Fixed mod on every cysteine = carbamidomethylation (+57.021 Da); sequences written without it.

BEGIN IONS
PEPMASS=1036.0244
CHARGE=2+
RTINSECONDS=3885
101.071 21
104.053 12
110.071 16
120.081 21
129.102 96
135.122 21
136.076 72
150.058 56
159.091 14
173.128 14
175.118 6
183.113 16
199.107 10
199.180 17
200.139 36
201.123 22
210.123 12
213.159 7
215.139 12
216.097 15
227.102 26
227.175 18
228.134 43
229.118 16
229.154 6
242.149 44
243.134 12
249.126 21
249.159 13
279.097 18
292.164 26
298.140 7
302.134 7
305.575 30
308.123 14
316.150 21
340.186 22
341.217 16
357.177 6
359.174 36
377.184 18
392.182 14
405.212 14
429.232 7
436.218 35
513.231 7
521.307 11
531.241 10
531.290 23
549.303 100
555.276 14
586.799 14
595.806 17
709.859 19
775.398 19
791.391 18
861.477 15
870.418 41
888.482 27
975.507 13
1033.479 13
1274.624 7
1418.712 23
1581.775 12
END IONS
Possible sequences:
#1 SGYKIPELSQSLDYIQVM [0.99]
Calculated monoisotopic mass: 2070.0343 Da
Error: -0.0 ppm
Cleavages seen: 12 of 17
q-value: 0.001
Cleavage: one end was not made by the enzyme
Annotated peaks: 150.058 y1; 249.126 y2; 377.184 y3; 308.123 b3; 436.218 b4; 549.303 b5; 775.398 b7; 888.482 b8; 975.507 b9; 595.806 b11++; 1418.712 b13; 709.859 b13++; 1581.775 b14; 791.391 b14++; 359.174 y3-H2O; 531.290 b5-H2O; 586.799 b11-H2O++; 521.307 a5; 298.140 internal SLD-H2O; 316.150 internal SLD; 340.186 internal IPE; 341.217 internal IQV; 392.182 internal LDY; 405.212 internal YIQ; 555.276 internal PELSQ; 101.071 Imm-Q; 104.053 Imm-M; 136.076 Imm-Y

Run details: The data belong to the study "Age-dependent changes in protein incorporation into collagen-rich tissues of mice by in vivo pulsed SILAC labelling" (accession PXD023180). This one is from Mus musculus. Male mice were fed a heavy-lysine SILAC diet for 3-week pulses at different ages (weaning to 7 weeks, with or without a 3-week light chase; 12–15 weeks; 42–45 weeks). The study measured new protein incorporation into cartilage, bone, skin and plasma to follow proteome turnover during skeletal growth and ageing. Experimental condition: treatment: pulsed SILAC heavy lysine diet. The peptides result from digestion with trypsin. The method of fragmentation was HCD.